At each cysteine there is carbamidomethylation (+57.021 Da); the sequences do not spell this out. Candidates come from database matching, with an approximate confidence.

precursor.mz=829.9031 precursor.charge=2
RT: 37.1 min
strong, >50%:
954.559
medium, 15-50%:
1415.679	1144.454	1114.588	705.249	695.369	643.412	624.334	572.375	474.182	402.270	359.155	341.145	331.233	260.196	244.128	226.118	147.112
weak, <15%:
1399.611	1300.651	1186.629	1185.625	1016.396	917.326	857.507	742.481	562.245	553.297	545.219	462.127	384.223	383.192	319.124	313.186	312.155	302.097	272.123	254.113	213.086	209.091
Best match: DKDDACPDVAGLAALK
Conf.: confident, 99%
Mods: only the fixed ones
Monoisotopic mass: 1657.7981 Da
Bond coverage: 14 of 15
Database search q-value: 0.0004
Protein: OmpA/MotB domain protein (Fjoh_0697, A5FM39)
Residues: 282-297
Protein's organism: Flavobacterium johnsoniae
Measured neutral mass: 1657.792 Da
Peaks accounted for: 147.112: y1, 260.196: y2, 331.233: y3, 402.270: y4, 572.375: y6, 643.412: y7, 742.481: y8, 857.507: y9, 954.559: y10, 1114.588: y11, 1185.625: y12, 1300.651: y13, 1415.679: y14, 244.128: b2, 359.155: b3, 474.182: b4, 545.219: b5, 705.249: b6, 917.326: b8, 1016.396: b9, 1144.454: b11, 1399.611: b14, 226.118: b2-H2O, 341.145: b3-H2O, 213.086: internal PD, 302.097: internal DDA, 312.155: internal PDV, 313.186: internal AGLA, 383.192: internal PDVA, 462.127: internal DDAC, 553.297: internal PDVAGL, 1186.629: y12+i

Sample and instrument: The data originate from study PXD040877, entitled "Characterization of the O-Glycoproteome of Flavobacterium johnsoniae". The sample was sourced from Flavobacterium johnsoniae UW101. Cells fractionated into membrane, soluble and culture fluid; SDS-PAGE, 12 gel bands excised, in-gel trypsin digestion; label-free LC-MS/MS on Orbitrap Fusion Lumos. Conditions of this sample: strain: UW101; extract: SDS-PAGE gel bands, trypsin digest. Peptides were produced with trypsin as the protease. Instrument | Orbitrap Fusion Lumos.